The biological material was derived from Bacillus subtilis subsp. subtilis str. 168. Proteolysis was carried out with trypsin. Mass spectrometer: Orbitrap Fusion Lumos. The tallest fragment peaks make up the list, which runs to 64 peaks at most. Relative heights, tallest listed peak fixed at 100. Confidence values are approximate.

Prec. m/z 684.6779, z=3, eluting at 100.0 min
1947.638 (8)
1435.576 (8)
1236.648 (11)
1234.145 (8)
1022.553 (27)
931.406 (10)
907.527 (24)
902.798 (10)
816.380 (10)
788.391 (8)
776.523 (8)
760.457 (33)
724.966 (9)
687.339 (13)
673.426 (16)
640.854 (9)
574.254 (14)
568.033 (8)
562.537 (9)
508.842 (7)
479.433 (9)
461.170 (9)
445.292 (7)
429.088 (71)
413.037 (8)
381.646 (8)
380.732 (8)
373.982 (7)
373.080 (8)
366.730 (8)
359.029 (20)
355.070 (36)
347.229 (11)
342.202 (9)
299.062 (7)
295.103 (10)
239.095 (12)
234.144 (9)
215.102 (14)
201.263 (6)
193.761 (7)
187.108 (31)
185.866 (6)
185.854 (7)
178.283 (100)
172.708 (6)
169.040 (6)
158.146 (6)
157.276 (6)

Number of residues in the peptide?
Length: 18 residues.

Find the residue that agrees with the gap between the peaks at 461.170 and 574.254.
The gap is 113.084, which matches leucine or isoleucine (L/I), residue mass 113.084.

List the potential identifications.
DVMDLLEDVDFSINVISK (0.99)

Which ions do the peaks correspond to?
760.457	y7
187.108	a2
1022.553	y9
907.527	y8
673.426	y6
215.102	b2
574.254	b5
687.339	b6
1236.648	y11
347.229	y3
931.406	b8
816.380	b7
342.202	internal-DLL
461.170	b4
234.144	y2
380.732	y7(2+)
788.391	a7

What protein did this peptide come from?
Glucose-6-phosphate isomerase (pgi, P80860), residues 127 to 144.